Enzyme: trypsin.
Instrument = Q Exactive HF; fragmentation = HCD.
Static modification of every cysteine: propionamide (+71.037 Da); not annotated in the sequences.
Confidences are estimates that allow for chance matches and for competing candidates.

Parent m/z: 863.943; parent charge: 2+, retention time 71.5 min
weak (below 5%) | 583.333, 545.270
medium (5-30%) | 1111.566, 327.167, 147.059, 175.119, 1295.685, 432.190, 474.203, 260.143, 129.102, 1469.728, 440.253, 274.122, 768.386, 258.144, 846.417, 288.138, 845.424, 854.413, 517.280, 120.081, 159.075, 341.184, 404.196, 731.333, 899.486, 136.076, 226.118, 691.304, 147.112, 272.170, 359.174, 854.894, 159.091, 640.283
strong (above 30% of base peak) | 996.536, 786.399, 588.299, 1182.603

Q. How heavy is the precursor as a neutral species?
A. 1725.871 Da, the result of (m/z minus 1.00728) times 2.

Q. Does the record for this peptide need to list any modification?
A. No, none.

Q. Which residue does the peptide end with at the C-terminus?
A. It is lysine (K).

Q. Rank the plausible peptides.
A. SAVCIADPLPTPSQEK (prob. 0.99)

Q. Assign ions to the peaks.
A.
147.112  y1
588.299  y5
786.399  y7
899.486  y8
996.536  y9
1111.566  y10
1182.603  y11
1295.685  y12
1469.728  y13
159.075  b2
258.144  b3
432.190  b4
545.270  b5
731.333  b7
129.102  y1-H2O
768.386  y7-H2O
404.196  a4
517.280  a5
260.143  int(CI-CO)
274.122  int(VC)
288.138  int(CI)
359.174  int(CIA)
474.203  int(CIAD)

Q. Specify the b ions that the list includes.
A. b2, b3, b4, b5 and b7.